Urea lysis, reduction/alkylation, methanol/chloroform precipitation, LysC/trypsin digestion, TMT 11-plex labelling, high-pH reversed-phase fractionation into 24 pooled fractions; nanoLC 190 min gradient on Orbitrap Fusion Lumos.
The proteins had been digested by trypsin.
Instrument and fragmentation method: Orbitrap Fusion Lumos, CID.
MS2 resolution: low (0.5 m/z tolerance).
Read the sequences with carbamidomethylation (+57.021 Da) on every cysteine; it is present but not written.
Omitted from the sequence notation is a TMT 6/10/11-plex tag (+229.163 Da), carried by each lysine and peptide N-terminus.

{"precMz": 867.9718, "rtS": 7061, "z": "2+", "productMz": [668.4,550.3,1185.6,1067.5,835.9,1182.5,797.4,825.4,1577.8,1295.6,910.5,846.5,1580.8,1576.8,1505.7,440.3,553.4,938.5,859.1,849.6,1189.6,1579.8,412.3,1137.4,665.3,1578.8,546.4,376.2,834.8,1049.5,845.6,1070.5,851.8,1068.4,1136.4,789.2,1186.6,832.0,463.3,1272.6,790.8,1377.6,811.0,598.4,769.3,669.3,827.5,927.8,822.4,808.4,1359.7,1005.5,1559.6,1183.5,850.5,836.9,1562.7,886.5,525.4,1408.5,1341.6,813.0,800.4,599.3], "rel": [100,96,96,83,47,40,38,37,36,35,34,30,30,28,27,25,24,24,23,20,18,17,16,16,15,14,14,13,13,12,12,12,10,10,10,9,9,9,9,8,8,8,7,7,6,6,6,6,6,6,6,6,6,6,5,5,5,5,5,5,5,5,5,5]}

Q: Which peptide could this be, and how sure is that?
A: {"PILDEICDSSK": 0.99}

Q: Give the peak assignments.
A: [(376.2, "y1"), (412.3, "a2"), (440.3, "b2"), (463.3, "y2"), (525.4, "a3"), (550.3, "y3"), (553.4, "b3"), (665.3, "y4"), (668.4, "b4"), (669.3, "b4 isotope"), (797.4, "b5"), (808.4, "y5-NH3"), (825.4, "y5"), (859.1, "prec-H2O++"), (910.5, "b6"), (938.5, "y6"), (1049.5, "y7-H2O"), (1067.5, "y7"), (1068.4, "y7 isotope"), (1070.5, "b7"), (1182.5, "y8"), (1183.5, "y8 isotope"), (1185.6, "b8"), (1186.6, "b8 isotope"), (1272.6, "b9"), (1295.6, "y9"), (1341.6, "b10-H2O"), (1359.7, "b10"), (1408.5, "y10")]

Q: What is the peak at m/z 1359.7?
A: The signal at m/z 1359.7 is annotated b10: the first 10 residues (PILDEICDSS), charge 1+.